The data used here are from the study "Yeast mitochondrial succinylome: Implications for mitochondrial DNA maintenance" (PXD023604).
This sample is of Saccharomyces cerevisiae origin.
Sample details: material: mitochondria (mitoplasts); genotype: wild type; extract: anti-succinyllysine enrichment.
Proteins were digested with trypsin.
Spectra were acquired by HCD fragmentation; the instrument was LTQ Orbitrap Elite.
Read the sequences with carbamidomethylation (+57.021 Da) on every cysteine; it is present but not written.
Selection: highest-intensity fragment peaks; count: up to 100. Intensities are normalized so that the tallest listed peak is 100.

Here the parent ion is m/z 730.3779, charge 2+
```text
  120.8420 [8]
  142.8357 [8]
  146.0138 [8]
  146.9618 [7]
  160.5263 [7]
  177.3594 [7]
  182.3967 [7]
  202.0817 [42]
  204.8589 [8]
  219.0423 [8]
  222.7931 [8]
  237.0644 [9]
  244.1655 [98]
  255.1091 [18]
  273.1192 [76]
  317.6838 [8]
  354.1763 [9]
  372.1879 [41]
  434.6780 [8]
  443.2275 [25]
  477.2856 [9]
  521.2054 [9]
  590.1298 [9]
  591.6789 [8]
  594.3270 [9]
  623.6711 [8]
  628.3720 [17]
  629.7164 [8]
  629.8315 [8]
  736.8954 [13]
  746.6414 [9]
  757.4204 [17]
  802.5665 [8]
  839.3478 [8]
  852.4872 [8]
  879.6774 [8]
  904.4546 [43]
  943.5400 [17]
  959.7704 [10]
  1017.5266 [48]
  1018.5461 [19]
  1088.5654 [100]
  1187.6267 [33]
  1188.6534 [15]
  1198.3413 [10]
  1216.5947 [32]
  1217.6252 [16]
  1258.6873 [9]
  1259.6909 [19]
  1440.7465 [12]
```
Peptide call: NSAVAIM[Oxidation]EGK[Succinyl]VPK (90%)
Mods: oxidation on M7 and succinylation on K10
Elemental formula: C62H106N16O22S
Theoretical neutral mass: 1458.7388 Da
Error: +1.7 ppm
Share of listed intensity explained: 66%
Cleavages seen: 8 of 12
Protein's organism: Saccharomyces cerevisiae
Observed mass: 1458.741 Da
Order not fixed by the main ion series: N1-S2, G9-V11, P12-K13
Peak assignments:
- 202.0817: b2
- 244.1655: y2
- 255.1091: b3-H2O
- 273.1192: b3
- 354.1763: b4-H2O
- 372.1879: b4
- 443.2275: b5
- 594.3270: y10++
- 628.3720: y5
- 629.8315: y11++
- 757.4204: y6
- 904.4546: y7
- 1017.5266: y8
- 1088.5654: y9
- 1187.6267: y10
- 1216.5947: b11
- 1258.6873: y11